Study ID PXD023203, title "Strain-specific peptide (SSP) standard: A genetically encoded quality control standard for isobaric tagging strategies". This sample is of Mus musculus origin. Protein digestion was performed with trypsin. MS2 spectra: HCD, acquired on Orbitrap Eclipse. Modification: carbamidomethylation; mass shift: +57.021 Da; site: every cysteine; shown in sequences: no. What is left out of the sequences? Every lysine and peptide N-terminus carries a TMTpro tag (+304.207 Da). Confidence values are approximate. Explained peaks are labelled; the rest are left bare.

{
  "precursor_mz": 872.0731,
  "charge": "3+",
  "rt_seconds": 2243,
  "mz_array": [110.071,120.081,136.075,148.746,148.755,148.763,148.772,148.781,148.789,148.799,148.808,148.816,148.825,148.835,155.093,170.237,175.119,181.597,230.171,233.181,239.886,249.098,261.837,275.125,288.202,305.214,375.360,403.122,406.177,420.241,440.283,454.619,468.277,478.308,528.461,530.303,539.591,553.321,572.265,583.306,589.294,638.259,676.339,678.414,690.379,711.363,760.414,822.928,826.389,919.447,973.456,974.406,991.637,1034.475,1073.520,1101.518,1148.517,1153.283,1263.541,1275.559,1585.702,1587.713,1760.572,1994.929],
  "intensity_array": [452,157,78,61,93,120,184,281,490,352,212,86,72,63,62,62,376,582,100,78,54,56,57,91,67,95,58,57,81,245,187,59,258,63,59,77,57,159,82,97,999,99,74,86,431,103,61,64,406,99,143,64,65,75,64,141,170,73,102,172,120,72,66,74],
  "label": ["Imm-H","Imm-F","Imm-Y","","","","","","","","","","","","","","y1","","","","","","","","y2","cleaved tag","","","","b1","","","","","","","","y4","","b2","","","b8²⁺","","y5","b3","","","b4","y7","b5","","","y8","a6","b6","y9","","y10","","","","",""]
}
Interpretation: DYQDFQHLDNDNDHHQLR
Probability correct: 99%
Not ruled out: none
Molecular formula: C105[13C]7H161N33[15N]2O38
Cleavages seen: 14 of 17
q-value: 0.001
Source protein: Asialoglycoprotein receptor 1 (Asgr1, P34927)
Position in protein: 4-21
Species: Mus musculus
Neutral mass: 2613.197 Da
Order taken from the database: H7-L8, N12-D13, H15-Q16